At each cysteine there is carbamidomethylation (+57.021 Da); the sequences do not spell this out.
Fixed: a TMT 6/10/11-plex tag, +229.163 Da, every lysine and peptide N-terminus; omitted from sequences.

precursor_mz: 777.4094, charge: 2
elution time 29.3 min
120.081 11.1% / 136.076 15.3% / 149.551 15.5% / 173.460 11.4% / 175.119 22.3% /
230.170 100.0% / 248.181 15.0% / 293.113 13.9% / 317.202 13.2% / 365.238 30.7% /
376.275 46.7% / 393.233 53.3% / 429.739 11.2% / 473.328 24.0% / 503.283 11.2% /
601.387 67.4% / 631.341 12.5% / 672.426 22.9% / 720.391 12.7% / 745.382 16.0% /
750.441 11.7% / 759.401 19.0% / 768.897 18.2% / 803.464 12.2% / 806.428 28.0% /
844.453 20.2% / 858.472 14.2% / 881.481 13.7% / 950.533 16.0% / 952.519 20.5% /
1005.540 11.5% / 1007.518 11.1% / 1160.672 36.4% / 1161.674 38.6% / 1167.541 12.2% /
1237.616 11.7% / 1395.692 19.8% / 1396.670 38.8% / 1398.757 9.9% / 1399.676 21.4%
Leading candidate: SWQNVYCVLR (confidence 99%)
Modifications: only the fixed ones
Formula: C67[13C]4H109N18[15N]O18S
Calculated monoisotopic mass: 1552.8023 Da
Error: +1.2 ppm
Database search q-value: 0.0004
Protein: Spectrin beta chain, non-erythrocytic 2 (SPTBN2, O15020)
Protein positions: 2242-2251
Organism: Homo sapiens
Precursor neutral mass: 1552.804 Da
Fragment matches:
120.081 11.1% <none> / 136.076 15.3% <imm(Y)> / 149.551 15.5% <none> / 173.460 11.4% <none> / 175.119 22.3% <y1> /
230.170 100.0% <whole tag> / 248.181 15.0% <none> / 293.113 13.9% <none> / 317.202 13.2% <b1> / 365.238 30.7% <none> /
376.275 46.7% <none> / 393.233 53.3% <none> / 429.739 11.2% <none> / 473.328 24.0% <none> / 503.283 11.2% <b2> /
601.387 67.4% <none> / 631.341 12.5% <b3> / 672.426 22.9% <none> / 720.391 12.7% <none> / 745.382 16.0% <b4> /
750.441 11.7% <none> / 759.401 19.0% <none> / 768.897 18.2% <precursor-17^2+> / 803.464 12.2% <none> / 806.428 28.0% <none> /
844.453 20.2% <b5> / 858.472 14.2% <none> / 881.481 13.7% <none> / 950.533 16.0% <none> / 952.519 20.5% <none> /
1005.540 11.5% <none> / 1007.518 11.1% <b6> / 1160.672 36.4% <none> / 1161.674 38.6% <none> / 1167.541 12.2% <b7> /
1237.616 11.7% <y9> / 1395.692 19.8% <none> / 1396.670 38.8% <none> / 1398.757 9.9% <none> / 1399.676 21.4% <none>

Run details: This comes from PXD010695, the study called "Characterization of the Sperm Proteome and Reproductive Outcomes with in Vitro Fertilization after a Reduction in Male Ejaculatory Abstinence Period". This one is from Homo sapiens. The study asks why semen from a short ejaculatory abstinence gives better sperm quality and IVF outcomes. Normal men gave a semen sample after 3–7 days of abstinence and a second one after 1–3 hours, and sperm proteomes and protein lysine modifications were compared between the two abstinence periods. Digestion enzyme: trypsin. Fragmentation by HCD; spectra measured on Orbitrap Fusion.